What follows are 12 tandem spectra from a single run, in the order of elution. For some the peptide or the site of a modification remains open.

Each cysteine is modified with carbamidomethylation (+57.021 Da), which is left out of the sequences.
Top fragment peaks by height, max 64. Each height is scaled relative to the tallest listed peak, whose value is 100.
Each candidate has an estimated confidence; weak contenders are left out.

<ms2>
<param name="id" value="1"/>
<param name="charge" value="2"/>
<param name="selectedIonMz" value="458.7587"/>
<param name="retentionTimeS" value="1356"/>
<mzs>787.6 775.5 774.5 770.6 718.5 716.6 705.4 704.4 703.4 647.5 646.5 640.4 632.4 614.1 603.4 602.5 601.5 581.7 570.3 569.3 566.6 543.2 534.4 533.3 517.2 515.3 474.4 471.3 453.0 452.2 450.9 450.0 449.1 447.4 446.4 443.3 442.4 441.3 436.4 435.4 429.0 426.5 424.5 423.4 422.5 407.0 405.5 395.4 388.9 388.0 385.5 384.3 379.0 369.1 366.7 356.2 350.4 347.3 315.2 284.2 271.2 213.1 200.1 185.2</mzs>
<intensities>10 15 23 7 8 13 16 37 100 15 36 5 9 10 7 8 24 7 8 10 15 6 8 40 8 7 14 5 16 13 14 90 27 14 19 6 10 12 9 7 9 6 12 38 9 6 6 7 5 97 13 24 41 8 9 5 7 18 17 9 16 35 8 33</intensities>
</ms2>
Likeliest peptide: AAQISLADK, 99%
Fragment annotation: b3 = 271.2 | b4 = 384.3 | y7++ = 388.0 | y8++ = 423.4 | y4 = 446.4 | precursor-H2O++ = 450.0 | b5 = 471.3 | y5-H2O = 515.3 | y5 = 533.3 | y5 iso1 = 534.4 | y6 = 646.5 | y6 iso1 = 647.5 | b8 = 770.6 | y7 = 774.5 | y7 iso1 = 775.5

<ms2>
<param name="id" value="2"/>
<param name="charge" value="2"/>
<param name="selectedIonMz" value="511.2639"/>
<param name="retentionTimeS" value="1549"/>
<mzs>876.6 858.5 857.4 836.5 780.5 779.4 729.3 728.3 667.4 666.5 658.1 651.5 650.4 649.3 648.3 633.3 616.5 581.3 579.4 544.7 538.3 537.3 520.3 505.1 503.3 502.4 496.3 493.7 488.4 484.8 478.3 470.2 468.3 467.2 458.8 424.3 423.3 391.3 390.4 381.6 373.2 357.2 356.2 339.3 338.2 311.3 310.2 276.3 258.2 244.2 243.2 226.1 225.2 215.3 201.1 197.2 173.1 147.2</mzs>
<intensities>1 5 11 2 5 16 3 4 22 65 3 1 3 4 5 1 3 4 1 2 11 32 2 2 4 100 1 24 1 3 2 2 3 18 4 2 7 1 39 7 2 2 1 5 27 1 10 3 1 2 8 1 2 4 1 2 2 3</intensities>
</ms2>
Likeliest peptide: EIIENFEK, 99%
Fragment annotation: y1 = 147.2 | a2 = 215.3 | b2-H2O = 225.2 | b2 = 243.2 | y2 = 276.3 | b3-H2O = 338.2 | y6++ = 390.4 | y3 = 423.3 | y3 iso1 = 424.3 | b4-H2O = 467.2 | b4-H2O iso1 = 468.3 | precursor-H2O++ = 502.4 | y4 = 537.3 | y4 iso1 = 538.3 | b5-H2O = 581.3 | y5-H2O = 648.3 | y5 = 666.5 | y5 iso1 = 667.4 | b6-H2O = 728.3 | b6-H2O iso1 = 729.3 | y6 = 779.4 | y6 iso1 = 780.5 | b7-H2O = 857.4

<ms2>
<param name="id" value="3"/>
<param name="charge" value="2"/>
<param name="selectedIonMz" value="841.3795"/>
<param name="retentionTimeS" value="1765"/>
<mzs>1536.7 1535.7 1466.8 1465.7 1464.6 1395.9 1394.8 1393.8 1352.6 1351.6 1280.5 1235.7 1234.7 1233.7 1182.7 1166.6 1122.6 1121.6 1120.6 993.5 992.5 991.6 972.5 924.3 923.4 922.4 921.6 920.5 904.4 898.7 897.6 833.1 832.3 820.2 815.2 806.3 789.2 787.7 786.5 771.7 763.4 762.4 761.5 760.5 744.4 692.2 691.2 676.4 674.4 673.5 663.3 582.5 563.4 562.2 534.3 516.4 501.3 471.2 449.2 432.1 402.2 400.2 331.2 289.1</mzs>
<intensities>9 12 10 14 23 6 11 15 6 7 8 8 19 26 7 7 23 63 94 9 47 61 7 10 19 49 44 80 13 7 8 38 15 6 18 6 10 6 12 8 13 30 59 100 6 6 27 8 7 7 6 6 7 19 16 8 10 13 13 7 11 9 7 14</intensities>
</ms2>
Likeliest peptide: CGACIEACPFNAIAK, 99%
Fragment annotation: b3 = 289.1 | y3 = 331.2 | y4 = 402.2 | b4 = 449.2 | y5 = 516.4 | a5 = 534.3 | b5 = 562.2 | b5 iso1 = 563.4 | b6 = 691.2 | b6 iso1 = 692.2 | b7-H2O = 744.4 | y7 = 760.5 | y7 iso1 = 761.5 | precursor-H2O++ = 832.3 | b8-H2O = 904.4 | y8 = 920.5 | y8 iso1 = 921.6 | b8 = 922.4 | b8 iso1 = 923.4 | y9 = 991.6 | y9 iso1 = 992.5 | y10 = 1120.6 | y10 iso1 = 1121.6 | b10 = 1166.6 | y11 = 1233.7 | y11 iso1 = 1234.7 | b11 = 1280.5 | b12 = 1351.6 | b12 iso1 = 1352.6 | y12 = 1393.8 | y12 iso1 = 1394.8 | b13 = 1464.6 | b13 iso1 = 1465.7 | b14 = 1535.7 | b14 iso1 = 1536.7

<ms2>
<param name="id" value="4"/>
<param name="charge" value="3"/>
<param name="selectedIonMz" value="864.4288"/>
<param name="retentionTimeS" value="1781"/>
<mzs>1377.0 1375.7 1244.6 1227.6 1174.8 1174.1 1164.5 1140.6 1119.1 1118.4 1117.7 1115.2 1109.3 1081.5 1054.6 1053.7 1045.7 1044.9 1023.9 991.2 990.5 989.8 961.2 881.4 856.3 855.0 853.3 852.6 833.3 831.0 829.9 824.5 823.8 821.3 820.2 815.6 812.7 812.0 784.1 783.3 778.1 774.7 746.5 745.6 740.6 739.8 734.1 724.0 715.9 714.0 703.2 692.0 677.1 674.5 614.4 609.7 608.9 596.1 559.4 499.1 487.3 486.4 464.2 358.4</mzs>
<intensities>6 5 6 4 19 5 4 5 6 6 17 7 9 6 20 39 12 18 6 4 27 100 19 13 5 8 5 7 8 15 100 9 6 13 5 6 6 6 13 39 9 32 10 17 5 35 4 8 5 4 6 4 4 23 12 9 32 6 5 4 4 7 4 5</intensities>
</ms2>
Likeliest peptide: MLLQQGCNVTVMPASSTVDDIRR, 99%
Fragment annotation: b3 = 358.4 | b4 = 486.4 | y4 = 559.4 | y11++ = 608.9 | b5 = 614.4 | y5 or y12++ = 674.5 | y13++ = 724.0 | y20+++ = 745.6 | y14++ = 774.7 | y21+++ = 783.3 | y16++ = 881.4 | y17++ = 961.2 | y18++ = 989.8 | y19++ = 1053.7 | y20++ or a10 = 1117.7 | y21++ = 1174.1 | b11-NH3 = 1227.6 | b11 = 1244.6 | b12 = 1375.7

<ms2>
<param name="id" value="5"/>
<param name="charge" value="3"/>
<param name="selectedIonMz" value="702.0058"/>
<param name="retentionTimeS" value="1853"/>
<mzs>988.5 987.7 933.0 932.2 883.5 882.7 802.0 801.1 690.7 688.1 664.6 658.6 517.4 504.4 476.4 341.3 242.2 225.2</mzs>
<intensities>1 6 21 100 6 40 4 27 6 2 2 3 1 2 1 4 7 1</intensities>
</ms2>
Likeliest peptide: LQVYPEYWEEHLPEGSK, 90%
Fragment annotation: b2 = 242.2 | b3 = 341.3 | b4 = 504.4 | y5 = 517.4 | y16+++ = 664.6 | y13++ = 801.1 | y14++ = 882.7 | y15++ = 932.2

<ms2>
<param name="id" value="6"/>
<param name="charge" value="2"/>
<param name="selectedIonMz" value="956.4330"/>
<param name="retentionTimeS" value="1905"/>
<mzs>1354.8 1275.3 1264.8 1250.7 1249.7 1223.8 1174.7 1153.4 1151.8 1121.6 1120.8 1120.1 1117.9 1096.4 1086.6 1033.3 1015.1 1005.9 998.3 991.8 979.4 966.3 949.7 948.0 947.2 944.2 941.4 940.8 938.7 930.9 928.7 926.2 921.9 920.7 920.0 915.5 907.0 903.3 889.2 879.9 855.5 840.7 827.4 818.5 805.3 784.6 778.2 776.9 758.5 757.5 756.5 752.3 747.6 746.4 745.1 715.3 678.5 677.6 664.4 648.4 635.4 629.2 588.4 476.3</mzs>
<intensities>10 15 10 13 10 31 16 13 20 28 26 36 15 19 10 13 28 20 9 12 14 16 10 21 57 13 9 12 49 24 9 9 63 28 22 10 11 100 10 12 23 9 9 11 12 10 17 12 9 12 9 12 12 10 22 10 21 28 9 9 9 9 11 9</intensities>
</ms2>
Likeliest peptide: TTGNGTMQEEWLTMAGGK, 90%
Fragment annotation: a7 = 635.4 | y7 = 677.6 | y16++ = 855.5 | precursor-H2O++ = 947.2 | y10 = 1121.6 | y11 = 1249.7

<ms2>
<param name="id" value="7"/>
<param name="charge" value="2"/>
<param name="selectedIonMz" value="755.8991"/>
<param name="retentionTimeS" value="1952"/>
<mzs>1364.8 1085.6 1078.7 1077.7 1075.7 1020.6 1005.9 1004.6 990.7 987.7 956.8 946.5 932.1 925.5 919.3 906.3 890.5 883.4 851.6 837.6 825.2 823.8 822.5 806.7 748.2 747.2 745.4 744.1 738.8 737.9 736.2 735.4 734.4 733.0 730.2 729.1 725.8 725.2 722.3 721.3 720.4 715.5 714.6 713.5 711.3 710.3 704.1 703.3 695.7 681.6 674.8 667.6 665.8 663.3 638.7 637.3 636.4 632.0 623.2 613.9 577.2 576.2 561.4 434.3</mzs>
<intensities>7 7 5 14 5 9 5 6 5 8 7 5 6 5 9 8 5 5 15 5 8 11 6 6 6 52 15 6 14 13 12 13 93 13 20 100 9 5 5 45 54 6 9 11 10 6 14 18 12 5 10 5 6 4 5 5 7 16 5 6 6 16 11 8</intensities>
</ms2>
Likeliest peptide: FTGQGFQAIDSIVK, 90%
Fragment annotation: b4 = 434.3 | y5 = 561.4 | y12++ = 632.0 | y7 = 745.4 | precursor-H2O++ = 747.2 | b8 = 837.6 | y9 = 1020.6 | y10 = 1077.7 | y10 iso1 = 1078.7 | b13 = 1364.8

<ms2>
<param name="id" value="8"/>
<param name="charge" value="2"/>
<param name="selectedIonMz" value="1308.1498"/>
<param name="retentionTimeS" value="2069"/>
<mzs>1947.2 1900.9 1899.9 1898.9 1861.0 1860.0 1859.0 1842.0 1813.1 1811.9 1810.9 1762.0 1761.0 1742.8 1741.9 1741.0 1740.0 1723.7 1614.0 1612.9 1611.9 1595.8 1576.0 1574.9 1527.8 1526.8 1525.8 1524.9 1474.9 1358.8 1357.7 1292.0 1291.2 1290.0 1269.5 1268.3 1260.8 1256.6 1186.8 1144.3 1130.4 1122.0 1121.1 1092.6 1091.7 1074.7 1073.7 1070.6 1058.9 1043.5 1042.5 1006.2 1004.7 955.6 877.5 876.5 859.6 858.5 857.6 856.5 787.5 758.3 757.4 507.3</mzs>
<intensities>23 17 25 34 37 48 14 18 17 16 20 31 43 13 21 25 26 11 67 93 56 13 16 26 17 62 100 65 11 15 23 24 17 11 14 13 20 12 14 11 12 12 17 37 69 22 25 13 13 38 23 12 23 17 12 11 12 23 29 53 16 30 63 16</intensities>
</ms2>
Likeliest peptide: DFITQLSAQSPASQVSVVSYASDSK, 99%
Fragment annotation: y5 = 507.3 | y7 = 757.4 | y7 iso1 = 758.3 | b7-H2O = 787.5 | y8 = 856.5 | y8 iso1 = 857.6 | b8 = 876.5 | y9 = 955.6 | b9 = 1004.7 | y20++ = 1006.2 | y10 = 1042.5 | b10-H2O = 1073.7 | b10 = 1091.7 | b10 iso1 = 1092.6 | b14 = 1474.9 | y15 = 1524.9 | y16 = 1611.9 | y17 = 1740.0 | y17 iso1 = 1741.0 | y18 = 1810.9 | y18 iso1 = 1811.9 | b18-NH3 = 1842.0 | b18 = 1859.0

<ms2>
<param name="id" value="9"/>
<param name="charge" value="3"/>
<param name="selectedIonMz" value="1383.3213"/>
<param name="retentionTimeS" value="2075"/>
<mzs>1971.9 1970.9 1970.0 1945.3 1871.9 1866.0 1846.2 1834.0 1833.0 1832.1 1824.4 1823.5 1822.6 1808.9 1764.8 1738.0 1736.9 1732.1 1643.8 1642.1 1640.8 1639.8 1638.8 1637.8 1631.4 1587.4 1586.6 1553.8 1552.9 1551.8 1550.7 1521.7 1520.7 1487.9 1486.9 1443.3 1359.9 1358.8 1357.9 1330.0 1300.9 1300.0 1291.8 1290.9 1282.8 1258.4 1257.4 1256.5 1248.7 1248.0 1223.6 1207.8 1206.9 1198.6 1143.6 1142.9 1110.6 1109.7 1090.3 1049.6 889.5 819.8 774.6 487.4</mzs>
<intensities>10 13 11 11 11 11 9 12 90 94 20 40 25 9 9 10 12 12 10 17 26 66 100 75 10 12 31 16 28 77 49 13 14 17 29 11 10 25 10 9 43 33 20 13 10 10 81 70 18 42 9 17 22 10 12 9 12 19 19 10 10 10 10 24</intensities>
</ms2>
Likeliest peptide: CALDYELLAQSIGGGHGQVANEGAVSPACLGYDSSLPENK, 90%
Fragment annotation: y4 = 487.4 | y7 = 774.6 | y15++ = 819.8 | y8 = 889.5 | b9 = 1049.6 | y21++ = 1090.3 | y10 = 1109.7 | y10 iso1 = 1110.6 | b22++ = 1142.9 | b24++ = 1206.9 | b25++ = 1256.5 | b26-H2O++ = 1290.9 | b26++ = 1300.0 | y25++ = 1300.9 | y27++ = 1357.9 | b30++ or a15 = 1520.7 | y14 or y31++ = 1550.7 | y15 = 1637.8 | y16 = 1736.9 | y16 iso1 = 1738.0 | b36-H2O++ = 1822.6 | b19 = 1970.0 | b19 iso1 = 1970.9

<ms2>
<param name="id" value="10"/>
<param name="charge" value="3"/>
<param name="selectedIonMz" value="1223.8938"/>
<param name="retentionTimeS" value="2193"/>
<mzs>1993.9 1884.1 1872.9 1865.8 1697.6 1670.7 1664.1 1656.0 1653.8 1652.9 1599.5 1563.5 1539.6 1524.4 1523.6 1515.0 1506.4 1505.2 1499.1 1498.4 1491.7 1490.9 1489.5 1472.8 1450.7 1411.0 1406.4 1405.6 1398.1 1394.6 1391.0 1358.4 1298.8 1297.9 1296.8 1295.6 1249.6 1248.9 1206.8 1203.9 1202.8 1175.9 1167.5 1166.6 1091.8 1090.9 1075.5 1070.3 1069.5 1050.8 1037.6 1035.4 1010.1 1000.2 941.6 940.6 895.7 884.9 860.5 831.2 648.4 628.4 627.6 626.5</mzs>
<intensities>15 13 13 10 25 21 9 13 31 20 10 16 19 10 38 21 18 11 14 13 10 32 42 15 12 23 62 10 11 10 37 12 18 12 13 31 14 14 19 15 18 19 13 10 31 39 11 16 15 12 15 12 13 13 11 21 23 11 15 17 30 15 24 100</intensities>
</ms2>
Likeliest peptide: MESVENAVSQVTDVYDLEYSDPEEGEQPPTALK, 90%
Fragment annotation: y6 = 626.5 | y6 iso1 = 627.6 | y12++ = 648.4 | y15++ = 831.2 | b8 = 860.5 | y16++ = 895.7 | y9 = 940.6 | y9 iso1 = 941.6 | y10 = 1069.5 | b10 = 1075.5 | y19++ = 1090.9 | y22++ = 1248.9 | y12 = 1295.6 | y12 iso1 = 1296.8 | b13 = 1391.0 | b25++ = 1394.6 | y25++ = 1405.6 | b14-NH3 = 1472.8 | b14 = 1489.5 | y27++ = 1490.9 | b15 = 1652.9

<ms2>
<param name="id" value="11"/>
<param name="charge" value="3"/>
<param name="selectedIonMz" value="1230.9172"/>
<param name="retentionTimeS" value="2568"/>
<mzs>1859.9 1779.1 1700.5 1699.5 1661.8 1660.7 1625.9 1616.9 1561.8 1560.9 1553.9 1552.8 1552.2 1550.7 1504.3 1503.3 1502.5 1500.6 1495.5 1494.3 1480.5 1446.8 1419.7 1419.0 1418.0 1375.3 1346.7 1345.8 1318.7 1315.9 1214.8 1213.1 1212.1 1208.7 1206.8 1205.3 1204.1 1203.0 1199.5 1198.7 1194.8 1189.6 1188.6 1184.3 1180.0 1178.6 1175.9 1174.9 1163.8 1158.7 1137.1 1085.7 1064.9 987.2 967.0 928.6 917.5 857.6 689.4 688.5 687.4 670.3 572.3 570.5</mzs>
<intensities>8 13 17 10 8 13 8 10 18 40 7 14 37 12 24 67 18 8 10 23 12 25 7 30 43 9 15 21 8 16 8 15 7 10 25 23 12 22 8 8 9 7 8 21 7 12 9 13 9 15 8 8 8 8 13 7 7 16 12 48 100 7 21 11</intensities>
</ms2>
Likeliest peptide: MDVLLPLFDDADPTWELVAMTCDNAGIPNTVEK, 60%
Fragment annotation: b5 or y5-H2O = 572.3 | y6-NH3 = 670.3 | y6 = 687.4 | y6 iso1 = 688.5 | y8 = 857.6 | y9 = 928.6 | b20++ = 1137.1 | b12 = 1345.8 | b12 iso1 = 1346.7 | b25++ = 1418.0 | y29++ = 1616.9 | b31-H2O++ = 1699.5

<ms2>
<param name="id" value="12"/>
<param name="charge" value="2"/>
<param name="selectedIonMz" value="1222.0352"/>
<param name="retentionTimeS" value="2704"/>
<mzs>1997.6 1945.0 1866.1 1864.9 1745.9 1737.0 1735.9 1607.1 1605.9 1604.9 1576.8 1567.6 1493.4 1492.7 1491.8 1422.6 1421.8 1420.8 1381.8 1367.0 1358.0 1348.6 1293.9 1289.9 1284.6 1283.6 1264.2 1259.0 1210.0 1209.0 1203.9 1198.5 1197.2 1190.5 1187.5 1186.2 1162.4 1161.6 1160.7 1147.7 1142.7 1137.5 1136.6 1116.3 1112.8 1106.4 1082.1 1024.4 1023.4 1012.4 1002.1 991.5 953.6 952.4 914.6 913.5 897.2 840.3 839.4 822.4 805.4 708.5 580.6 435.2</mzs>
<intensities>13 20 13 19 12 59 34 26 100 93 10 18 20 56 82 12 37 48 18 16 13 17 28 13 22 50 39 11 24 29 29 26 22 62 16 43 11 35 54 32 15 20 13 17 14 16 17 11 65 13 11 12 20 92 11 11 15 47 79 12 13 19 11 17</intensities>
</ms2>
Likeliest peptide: FPAIAAEMEAEFLALMEGSGDDE, 90%
Fragment annotation: y4 = 435.2 | y7 = 708.5 | y8 = 839.4 | y8 iso1 = 840.3 | y9 = 952.4 | y10 = 1023.4 | y10 iso1 = 1024.4 | y11 = 1136.6 | b11-H2O = 1142.7 | b11 = 1160.7 | b11 iso1 = 1161.6 | y12 = 1283.6 | y12 iso1 = 1284.6 | b13 = 1420.8 | b13 iso1 = 1421.8 | b14 = 1491.8 | b14 iso1 = 1492.7 | b15 = 1604.9 | b15 iso1 = 1605.9 | b16 = 1735.9 | b17 = 1864.9 | b17 iso1 = 1866.1

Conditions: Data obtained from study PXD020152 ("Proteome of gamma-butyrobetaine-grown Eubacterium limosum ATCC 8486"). Sample organism: Eubacterium limosum. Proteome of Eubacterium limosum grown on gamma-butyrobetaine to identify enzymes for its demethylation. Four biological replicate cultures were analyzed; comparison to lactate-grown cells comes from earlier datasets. The sample: strain: ATCC 8486; genome: CP019962.1; material: cells; treatment: gamma-butyrobetaine as growth substrate; dose: 50 mM; medium: defined anaerobic low salt medium. Enzyme used for proteolysis: trypsin. The data come from Orbitrap Fusion. Low-resolution MS/MS; allow 0.5 m/z on fragment masses.